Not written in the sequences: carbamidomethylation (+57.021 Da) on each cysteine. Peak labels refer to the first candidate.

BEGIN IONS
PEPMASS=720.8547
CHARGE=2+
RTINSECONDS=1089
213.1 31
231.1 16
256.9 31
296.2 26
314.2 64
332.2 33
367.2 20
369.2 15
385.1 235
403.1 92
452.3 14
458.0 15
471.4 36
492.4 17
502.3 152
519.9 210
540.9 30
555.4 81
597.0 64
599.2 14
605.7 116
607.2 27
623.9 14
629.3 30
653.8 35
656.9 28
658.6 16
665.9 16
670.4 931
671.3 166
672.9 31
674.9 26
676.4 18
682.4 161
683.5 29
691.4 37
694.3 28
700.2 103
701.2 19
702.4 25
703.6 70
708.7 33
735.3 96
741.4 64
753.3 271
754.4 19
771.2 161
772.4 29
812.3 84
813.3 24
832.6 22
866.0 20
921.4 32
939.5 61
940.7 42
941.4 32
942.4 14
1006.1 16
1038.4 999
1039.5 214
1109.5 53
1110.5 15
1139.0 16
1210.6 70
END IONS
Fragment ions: 502.3 [y4], 670.4 [y6 +PA], 741.4 [y7 +A], 812.3 [y8 +A], 941.4 [y9 +E], 471.4 [y9^2], 1038.4 [y10 +P], 519.9 [y10^2], 555.4 [y11^2 +A], 1210.6 [y12 +T], 605.7 [y12^2], 332.2 [b3 +TET], 403.1 [b4 +A], 629.3 [b6 +PE], 700.2 [b7 +A], 771.2 [b8 +A], 939.5 [b10 +PA], 213.1 [b2-H2O], 314.2 [b3-H2O], 385.1 [b4-H2O], 682.4 [b7-H2O], 753.3 [b8-H2O], 921.4 [b10-H2O], 671.3 [y6 iso1], 683.5 [b7-H2O iso1], 701.2 [b7 iso1], 754.4 [b8-H2O iso1], 772.4 [b8 iso1], 813.3 [y8 iso1], 942.4 [y9 iso1], 1039.5 [y10 iso1]
Candidate sequences:
#1 TETAPEAAPAPTER [99%]
Elemental formula: C60H97N17O24
Intensity explained: 83%
Bonds covered: 8 of 13
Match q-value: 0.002
From protein: Nuclear segregation protein (Tb10.61.2670, Q388I7)
Neutral mass: 1439.695 Da
Order not fixed by the main ion series: T1-E2, P9-A10, P11-R14

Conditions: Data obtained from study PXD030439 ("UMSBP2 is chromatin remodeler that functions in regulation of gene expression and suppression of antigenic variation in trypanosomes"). organism=Trypanosoma brucei. The protease here was trypsin. Peptides were fragmented with CID and the spectra were recorded on LTQ Orbitrap. Expect fragment mass errors of up to 0.5 m/z.